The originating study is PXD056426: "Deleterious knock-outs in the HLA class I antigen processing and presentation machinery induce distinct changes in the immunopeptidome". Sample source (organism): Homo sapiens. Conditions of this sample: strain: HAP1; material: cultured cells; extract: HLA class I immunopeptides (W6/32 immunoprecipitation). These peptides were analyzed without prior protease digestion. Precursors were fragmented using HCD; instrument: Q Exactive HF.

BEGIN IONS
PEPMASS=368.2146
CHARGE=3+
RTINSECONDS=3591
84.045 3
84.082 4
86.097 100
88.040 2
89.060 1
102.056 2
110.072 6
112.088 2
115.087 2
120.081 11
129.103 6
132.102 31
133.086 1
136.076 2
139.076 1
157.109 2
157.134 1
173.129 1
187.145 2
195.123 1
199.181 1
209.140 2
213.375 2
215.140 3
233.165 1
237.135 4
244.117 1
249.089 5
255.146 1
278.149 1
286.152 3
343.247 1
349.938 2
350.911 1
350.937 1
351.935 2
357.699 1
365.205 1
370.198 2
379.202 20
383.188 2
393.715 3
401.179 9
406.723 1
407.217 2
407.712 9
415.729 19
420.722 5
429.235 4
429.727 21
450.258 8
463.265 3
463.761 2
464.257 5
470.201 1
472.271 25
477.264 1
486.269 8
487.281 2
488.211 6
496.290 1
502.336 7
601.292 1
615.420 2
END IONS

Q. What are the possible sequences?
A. REDSIRTLL [near certain]

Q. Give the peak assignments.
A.
| m/z | ion |
|---|---|
| 86.097 | immonium L/I |
| 132.102 | y1 |
| 429.727 | b7²⁺ |
| 379.202 | b6²⁺ |
| 401.179 | b3 |
| 486.269 | b8²⁺ |
| 502.336 | y4 |
| 488.211 | b4 |
| 420.722 | b7-H2O²⁺ |
| 215.140 | internal-TL |
| 286.152 | b2 |
| 84.045 | immonium E-H2O |
| 112.088 | immonium R-NH3 |
| 102.056 | immonium E |
| 187.145 | internal-TL-CO |
| 370.198 | b6-H2O²⁺ |
| 615.420 | y5 |
| 88.040 | immonium D |
| 470.201 | b4-H2O |
| 477.264 | b8-H2O²⁺ |
| 601.292 | b5 |

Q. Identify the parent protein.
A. Ankyrin repeat domain-containing protein 50 (ANKRD50, Q9ULJ7), residues 524 to 532.

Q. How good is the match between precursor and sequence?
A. Expected m/z 368.2120; deviation +7.0 ppm.